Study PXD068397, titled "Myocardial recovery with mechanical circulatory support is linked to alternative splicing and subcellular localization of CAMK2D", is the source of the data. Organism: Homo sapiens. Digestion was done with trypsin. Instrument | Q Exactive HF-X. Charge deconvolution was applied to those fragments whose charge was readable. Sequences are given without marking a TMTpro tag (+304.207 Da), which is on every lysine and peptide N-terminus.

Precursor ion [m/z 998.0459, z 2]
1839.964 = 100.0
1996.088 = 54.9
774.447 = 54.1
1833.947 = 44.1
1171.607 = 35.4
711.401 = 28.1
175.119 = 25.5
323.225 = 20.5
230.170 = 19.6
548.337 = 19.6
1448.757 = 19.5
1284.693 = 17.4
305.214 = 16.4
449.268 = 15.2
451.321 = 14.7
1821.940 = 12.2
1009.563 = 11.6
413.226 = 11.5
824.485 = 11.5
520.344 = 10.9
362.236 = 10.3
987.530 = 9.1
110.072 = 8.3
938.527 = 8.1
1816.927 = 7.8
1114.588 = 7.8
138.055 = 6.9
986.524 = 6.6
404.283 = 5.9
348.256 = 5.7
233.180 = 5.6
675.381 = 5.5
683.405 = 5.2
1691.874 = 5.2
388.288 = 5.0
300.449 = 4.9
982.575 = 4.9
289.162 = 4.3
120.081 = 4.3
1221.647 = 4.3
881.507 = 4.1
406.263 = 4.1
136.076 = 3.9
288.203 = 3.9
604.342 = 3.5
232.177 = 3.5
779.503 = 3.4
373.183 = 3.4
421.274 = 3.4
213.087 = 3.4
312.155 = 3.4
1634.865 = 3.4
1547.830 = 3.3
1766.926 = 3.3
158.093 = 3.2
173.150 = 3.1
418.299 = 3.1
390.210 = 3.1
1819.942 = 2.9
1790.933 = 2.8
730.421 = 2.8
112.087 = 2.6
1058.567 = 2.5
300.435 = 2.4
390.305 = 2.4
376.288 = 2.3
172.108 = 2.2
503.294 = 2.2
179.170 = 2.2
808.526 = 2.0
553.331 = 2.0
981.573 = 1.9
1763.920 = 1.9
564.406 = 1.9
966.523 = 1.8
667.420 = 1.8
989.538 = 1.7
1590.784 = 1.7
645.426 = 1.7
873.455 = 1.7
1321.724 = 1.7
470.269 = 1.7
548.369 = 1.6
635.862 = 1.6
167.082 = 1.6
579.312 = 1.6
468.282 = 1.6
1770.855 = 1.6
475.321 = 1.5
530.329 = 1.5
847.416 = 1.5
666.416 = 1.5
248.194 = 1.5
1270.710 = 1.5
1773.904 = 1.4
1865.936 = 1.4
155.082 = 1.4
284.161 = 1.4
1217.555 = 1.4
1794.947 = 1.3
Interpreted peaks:
175.119  y_1 +R
289.162  y_3 +GG
390.210  y_4 +T
503.294  y_5 +L
604.342  y_6 +T
675.381  y_7 +A
774.447  y_8 +V
986.524  y_10 +PD
1114.588  y_12 +GA
1171.607  y_13 +G
1284.693  y_14 +I
362.236  b_1 +G
449.268  b_2 +S
548.337  b_3 +V
711.401  b_4 +Y
824.485  b_5 +I
881.507  b_6 +G
938.527  b_7 +G
1009.563  b_8 +A
1221.647  b_10 +PD
158.093  y_1-17
373.183  y_4-17
530.329  b_3-18
421.274  a_2
520.344  a_3
683.405  a_4
981.573  a_8
989.538  precursor-17(2+)
312.155  int. PDV
112.087  Imm-R-17
136.076  Imm-Y
305.214  intact tag
Top hit: GSVYIGGAPDVATLTGGR
Probability correct: 99%
Calculated mass: 1994.0757 Da
Mass error: +0.8 ppm
Matched intensity: 42%
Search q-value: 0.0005
Protein match: Basement membrane-specific heparan sulfate proteoglycan core protein (HSPG2, P98160)
Organism: Homo sapiens
Neutral mass: 1994.077 Da
Residues the ladder does not order: P9-D10